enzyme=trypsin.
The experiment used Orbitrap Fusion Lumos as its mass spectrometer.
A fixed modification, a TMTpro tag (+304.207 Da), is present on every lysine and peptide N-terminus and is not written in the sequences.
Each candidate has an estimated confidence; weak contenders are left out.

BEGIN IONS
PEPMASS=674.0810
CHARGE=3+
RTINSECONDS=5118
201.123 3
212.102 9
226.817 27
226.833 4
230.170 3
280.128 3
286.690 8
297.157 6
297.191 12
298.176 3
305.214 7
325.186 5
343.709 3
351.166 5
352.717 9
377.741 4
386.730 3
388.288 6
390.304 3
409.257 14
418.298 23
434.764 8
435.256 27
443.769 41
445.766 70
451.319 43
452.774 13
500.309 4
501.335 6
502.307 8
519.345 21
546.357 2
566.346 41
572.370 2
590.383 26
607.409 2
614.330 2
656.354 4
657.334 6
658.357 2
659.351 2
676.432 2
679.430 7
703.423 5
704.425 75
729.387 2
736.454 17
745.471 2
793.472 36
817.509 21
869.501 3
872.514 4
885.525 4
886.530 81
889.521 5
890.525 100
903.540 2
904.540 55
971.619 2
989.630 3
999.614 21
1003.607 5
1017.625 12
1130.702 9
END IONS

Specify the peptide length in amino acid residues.
14 residues long.

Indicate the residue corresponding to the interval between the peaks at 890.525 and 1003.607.
That is a gap of 113.082, so it matches leucine or isoleucine (L/I) (residue mass 113.084).

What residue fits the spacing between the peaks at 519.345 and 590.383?
The observed gap, 71.038, agrees with the residue mass of alanine (A), 71.037.

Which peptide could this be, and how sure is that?
ITANLSILPGGLDK
Match probability: 0.99
Also possible: n/a

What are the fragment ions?
201.123 = int LS, 212.102 = int PGG, 305.214 = whole tag, 325.186 = int LPGG, 390.304 = a1, 418.298 = b1, 445.766 = y6^2, 451.319 = y1, 501.335 = b2-H2O, 502.307 = y7^2, 519.345 = b2, 566.346 = y2, 572.370 = b3-H2O, 590.383 = b3, 676.432 = a4, 679.430 = y3, 704.425 = b4, 736.454 = y4, 793.472 = y5, 817.509 = b5, 872.514 = y6-H2O, 886.530 = b6-H2O, 890.525 = y6, 904.540 = b6, 989.630 = a7, 999.614 = b7-H2O, 1003.607 = y7, 1017.625 = b7, 1130.702 = b8